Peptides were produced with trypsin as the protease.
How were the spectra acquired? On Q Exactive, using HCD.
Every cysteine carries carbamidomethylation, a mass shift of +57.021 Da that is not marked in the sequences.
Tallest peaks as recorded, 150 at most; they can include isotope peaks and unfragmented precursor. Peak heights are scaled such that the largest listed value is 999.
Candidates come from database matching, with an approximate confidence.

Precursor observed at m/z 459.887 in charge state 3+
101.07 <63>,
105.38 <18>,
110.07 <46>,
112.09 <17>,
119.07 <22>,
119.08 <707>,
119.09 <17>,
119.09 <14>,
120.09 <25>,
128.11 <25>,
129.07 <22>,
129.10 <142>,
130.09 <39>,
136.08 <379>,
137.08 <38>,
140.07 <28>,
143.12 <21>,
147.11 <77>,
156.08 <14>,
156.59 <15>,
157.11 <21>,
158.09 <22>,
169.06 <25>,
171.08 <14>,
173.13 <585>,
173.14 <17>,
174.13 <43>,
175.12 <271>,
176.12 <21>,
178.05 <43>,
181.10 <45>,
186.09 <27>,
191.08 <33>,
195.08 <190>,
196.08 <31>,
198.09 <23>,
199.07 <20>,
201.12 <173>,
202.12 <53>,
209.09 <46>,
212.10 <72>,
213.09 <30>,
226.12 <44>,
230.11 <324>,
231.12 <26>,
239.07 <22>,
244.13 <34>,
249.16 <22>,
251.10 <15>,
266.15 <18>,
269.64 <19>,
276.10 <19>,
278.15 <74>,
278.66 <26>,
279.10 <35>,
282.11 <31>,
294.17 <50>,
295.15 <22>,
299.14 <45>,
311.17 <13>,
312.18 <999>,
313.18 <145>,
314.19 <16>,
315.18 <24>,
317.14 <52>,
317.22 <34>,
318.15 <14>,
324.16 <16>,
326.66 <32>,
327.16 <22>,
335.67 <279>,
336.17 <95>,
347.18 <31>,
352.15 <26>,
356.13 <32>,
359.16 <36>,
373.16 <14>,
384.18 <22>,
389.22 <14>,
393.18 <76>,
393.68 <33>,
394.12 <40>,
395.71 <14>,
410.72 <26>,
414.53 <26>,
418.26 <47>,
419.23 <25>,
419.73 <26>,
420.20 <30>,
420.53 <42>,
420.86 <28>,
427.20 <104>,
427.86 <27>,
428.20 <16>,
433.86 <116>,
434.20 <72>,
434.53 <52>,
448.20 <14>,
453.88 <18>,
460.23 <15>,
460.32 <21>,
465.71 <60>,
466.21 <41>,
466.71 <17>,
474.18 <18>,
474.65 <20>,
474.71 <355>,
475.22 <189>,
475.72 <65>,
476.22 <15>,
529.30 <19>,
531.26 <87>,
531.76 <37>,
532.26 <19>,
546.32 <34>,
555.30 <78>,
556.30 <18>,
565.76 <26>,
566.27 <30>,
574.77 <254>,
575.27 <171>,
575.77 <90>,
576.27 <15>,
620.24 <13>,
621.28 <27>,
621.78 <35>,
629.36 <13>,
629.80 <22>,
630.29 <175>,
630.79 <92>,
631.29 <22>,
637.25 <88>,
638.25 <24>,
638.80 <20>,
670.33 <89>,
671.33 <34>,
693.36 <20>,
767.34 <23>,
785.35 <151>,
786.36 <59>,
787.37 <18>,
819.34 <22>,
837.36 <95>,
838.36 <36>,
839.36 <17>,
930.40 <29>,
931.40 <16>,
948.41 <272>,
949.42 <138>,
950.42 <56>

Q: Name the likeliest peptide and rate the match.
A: TQSIYDDKN(+0.98)HR
Posterior probability: 0.99
Close rivals: nothing close

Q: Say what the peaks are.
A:
| m/z | ion |
|---|---|
| 175.12 | y1 |
| 312.18 | y2 |
| 156.59 | y2++ |
| 427.20 | y3 |
| 555.30 | y4 |
| 278.15 | y4++ |
| 670.33 | y5 |
| 335.67 | y5++ |
| 785.35 | y6 |
| 393.18 | y6++ |
| 948.41 | y7 |
| 474.71 | y7++ |
| 531.26 | y8++ |
| 574.77 | y9++ |
| 638.80 | y10++ |
| 230.11 | b2 |
| 317.14 | b3 |
| 157.11 | y1-H2O |
| 158.09 | y1-NH3 |
| 294.17 | y2-H2O |
| 295.15 | y2-NH3 |
| 269.64 | y4-NH3++ |
| 326.66 | y5-H2O++ |
| 384.18 | y6-H2O++ |
| 465.71 | y7-H2O++ |
| 565.76 | y9-H2O++ |
| 629.80 | y10-H2O++ |
| 630.29 | y10-NH3++ |
| 212.10 | b2-H2O |
| 213.09 | b2-NH3 |
| 299.14 | b3-H2O |
| 202.12 | a2 |
| 453.88 | precursor-H2O+++ |
| 173.13 | internal SI-CO |
| 201.12 | internal SI |
| 244.13 | internal DK |
| 251.10 | internal YD-CO |
| 279.10 | internal YD |
| 359.16 | internal DDK |
| 394.12 | internal YDD |
| 474.18 | internal DDKN(+0.98) |
| 101.07 | imm(Q) |
| 110.07 | imm(H) |
| 112.09 | imm(R-NH3) |
| 136.08 | imm(Y) |
| 137.08 | imm(Y) M+1 |
| 174.13 | internal SI-CO M+1 |
| 176.12 | y1 M+1 |
| 231.12 | b2 M+1 |
| 278.66 | y4++ M+1 |
| 313.18 | y2 M+1 |
| 314.19 | y2 M+2 |
| 318.15 | b3 M+1 |
| 336.17 | y5++ M+1 |
| 393.68 | y6++ M+1 |
| 466.21 | y7-H2O++ M+1 |
| 466.71 | y7-H2O++ M+2 |
| 475.22 | y7++ M+1 |
| 475.72 | y7++ M+2 |
| 476.22 | y7++ M+3 |
| 531.76 | y8++ M+1 |
| 532.26 | y8++ M+2 |
| 556.30 | y4 M+1 |
| 566.27 | y9-H2O++ M+1 |
| 575.27 | y9++ M+1 |
| 575.77 | y9++ M+2 |
| 576.27 | y9++ M+3 |
| 630.79 | y10-NH3++ M+1 |
| 631.29 | y10-NH3++ M+2 |
| 671.33 | y5 M+1 |
| 786.36 | y6 M+1 |
| 949.42 | y7 M+1 |
| 950.42 | y7 M+2 |

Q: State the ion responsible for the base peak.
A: m/z 312.18 is assigned as y2, that is, the last 2 residues (HR), charge 1+.